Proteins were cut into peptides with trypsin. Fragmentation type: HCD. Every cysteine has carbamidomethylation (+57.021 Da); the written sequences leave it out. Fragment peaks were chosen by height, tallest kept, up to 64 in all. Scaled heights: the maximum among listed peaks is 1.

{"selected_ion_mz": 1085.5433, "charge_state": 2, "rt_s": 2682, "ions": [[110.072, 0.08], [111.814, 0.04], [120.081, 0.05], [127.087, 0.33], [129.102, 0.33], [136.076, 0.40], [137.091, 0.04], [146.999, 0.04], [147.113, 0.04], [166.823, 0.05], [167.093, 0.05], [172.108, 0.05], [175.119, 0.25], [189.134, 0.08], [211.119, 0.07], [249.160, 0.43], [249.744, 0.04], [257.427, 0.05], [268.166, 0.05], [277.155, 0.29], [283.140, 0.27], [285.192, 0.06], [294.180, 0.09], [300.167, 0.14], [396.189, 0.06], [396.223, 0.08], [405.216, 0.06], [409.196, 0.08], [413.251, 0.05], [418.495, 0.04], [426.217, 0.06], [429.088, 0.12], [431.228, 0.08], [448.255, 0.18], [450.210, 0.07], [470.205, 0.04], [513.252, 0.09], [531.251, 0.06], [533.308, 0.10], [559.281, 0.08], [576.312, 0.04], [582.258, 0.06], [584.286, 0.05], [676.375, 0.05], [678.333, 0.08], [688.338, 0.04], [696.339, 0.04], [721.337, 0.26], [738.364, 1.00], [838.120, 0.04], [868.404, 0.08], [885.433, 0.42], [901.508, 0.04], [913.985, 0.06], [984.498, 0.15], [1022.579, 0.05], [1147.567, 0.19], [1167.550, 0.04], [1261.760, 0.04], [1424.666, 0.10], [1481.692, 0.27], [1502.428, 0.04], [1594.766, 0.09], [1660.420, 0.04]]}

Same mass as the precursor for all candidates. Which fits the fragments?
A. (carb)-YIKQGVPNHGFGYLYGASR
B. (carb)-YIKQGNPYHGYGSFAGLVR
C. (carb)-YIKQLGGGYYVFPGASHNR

The answer is (carb)-YIKQLGGGYYVFPGASHNR, option C. Totals of matched b and y ions: 4 for A, 4 for B and 13 for C.

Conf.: 98%
Ion assignments: 110.072: imm H, 120.081: imm F, 136.076: imm Y, 175.119: y1, 409.196: y3-NH3, 426.217: y3, 431.228: b3-NH3, 448.255: b3, 450.210: internal-PGASH, 513.252: y4, 559.281: b4-NH3, 576.312: b4, 584.286: y5, 721.337: y7-NH3, 738.364: y7, 868.404: y8-NH3, 885.433: y8, 984.498: y9, 1147.567: y10, 1424.666: y13, 1481.692: y14, 1594.766: y15